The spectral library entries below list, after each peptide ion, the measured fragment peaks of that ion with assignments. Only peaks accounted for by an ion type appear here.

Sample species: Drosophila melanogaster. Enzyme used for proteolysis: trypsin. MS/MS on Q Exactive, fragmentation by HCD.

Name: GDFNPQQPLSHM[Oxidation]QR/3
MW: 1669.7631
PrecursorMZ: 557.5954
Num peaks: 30
101.0714 14 imm. Q
110.0717 8 imm. H
120.0811 100 imm. F
145.0607 3 a2
173.0561 5 b2
175.1190 10 y1
183.1490 4 internal PL-CO
198.1237 6 internal PQ-CO
211.1441 3 internal PL
217.0980 10 y3-NH3++
226.1187 34 internal PQ
234.1238 3 internal FN-CO
257.1239 4 internal QQ
262.1183 13 internal FN
320.1239 4 b3
354.1774 19 internal PQQ
386.2132 4 y3-CH4SO
410.7257 4 y7-CH4SO++
442.7238 7 y7++
497.7476 7 y8-H2O++
498.2444 12 y8-NH3++
523.2757 4 y4-CH4SO
562.2708 6 y9-NH3++
610.3051 7 y10-H2O++
619.3094 14 y10++
674.3051 8 y5
820.4428 30 y7-CH4SO
884.4404 30 y7
948.5016 8 y8-CH4SO
1012.5013 7 y8
ID confidence: 99%